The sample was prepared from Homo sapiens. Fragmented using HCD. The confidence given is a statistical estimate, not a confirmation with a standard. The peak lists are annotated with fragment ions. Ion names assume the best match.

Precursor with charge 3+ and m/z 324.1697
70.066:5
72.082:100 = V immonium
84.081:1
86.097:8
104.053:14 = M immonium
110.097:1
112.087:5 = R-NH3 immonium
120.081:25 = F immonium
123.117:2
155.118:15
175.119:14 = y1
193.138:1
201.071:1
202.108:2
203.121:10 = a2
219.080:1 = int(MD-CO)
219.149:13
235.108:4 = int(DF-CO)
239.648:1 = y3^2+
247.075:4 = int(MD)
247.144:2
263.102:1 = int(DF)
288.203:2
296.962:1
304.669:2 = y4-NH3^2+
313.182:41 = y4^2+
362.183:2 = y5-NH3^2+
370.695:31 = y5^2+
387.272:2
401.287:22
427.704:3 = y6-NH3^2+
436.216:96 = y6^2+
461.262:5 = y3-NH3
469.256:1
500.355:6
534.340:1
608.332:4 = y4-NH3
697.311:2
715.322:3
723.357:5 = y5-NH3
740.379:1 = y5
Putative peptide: VMDFFRR
Reliability: almost certain
Other possibilities: -
Chemical formula: C44H67N13O10S
Bond coverage: 5 of 6
Measured neutral mass: 969.487 Da
Order not shown by the fragments: F5-R6